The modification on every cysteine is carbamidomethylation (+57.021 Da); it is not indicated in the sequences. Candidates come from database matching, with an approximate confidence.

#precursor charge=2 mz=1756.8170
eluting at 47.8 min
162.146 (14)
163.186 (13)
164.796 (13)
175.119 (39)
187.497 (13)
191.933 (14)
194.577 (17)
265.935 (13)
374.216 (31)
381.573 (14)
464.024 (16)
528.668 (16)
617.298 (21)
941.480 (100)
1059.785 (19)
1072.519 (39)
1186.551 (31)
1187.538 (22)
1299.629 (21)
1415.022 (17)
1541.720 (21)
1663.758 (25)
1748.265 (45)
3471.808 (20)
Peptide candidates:
- ADAQQNNFNKDQQSAFYEILNMPNLNEAQR as its M+1 isotope, 0.30
- ADAQQNNFNKDQQSAFYEILN(+0.98)MPNLNEAQR, 0.05
- ADAQQN(+0.98)NFNKDQQSAFYEILNMPNLNEAQR, 0.05
- ADAQQNNFN(+0.98)KDQQSAFYEILNMPNLNEAQR, 0.05
The 1 Da shift has two readings: isotope or deamidation.
Annotated peaks, assuming the first: 175.119 y1 | 374.216 y3 | 617.298 y5 | 941.480 y8 | 1072.519 y9 | 1186.551 y10

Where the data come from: Cleavage enzyme: trypsin. Data were collected on Q Exactive HF.